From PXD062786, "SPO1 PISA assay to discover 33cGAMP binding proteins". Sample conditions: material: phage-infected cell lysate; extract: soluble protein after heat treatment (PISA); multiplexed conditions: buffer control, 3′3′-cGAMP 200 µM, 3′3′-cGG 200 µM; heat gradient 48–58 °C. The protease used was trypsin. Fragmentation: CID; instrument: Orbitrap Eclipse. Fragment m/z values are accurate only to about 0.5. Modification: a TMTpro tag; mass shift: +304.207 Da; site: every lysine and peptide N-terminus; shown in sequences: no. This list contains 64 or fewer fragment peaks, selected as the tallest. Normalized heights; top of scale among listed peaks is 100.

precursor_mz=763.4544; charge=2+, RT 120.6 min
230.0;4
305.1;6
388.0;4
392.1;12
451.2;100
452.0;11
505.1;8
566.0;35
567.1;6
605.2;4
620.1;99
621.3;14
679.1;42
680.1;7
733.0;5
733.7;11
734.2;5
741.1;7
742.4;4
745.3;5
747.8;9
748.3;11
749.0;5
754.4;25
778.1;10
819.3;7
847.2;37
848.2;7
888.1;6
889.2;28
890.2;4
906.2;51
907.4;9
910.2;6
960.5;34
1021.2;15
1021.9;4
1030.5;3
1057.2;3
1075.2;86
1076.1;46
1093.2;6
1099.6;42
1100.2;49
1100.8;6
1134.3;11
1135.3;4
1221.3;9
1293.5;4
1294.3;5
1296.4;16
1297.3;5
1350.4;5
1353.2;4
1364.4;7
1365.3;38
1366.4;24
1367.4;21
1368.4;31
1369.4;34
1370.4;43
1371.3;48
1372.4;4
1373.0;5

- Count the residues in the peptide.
  Length: 8 residues.

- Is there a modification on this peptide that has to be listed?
  Modifications to report: none.

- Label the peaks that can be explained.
  451.2 -> y(1) | 620.1 -> b(3) | 1075.2 -> b(7) | 906.2 -> y(5) | 1076.1 -> b(7) 13C | 679.1 -> y(3) | 847.2 -> b(5) | 566.0 -> y(2) | 960.5 -> b(6) | 889.2 -> y(5)-NH3 | 754.4 -> parent-H2O++ | 1021.2 -> y(6) | 621.3 -> b(3) 13C | 392.1 -> b(1) | 452.0 -> y(1) 13C | 1134.3 -> y(7) | 748.3 -> b(4) | 778.1 -> y(4) | 907.4 -> y(5) 13C | 505.1 -> b(2) | 680.1 -> y(3) 13C | 848.2 -> b(5) 13C | 819.3 -> a(5) | 567.1 -> y(2) 13C | 890.2 -> y(5)-NH3 13C | 1135.3 -> y(7) 13C | 1057.2 -> b(7)-H2O

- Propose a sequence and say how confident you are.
  SLDQVLDK
Reliability: high, 99%
Close rivals: none

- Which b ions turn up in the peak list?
  b1, b2, b3, b4, b5, b6 and b7.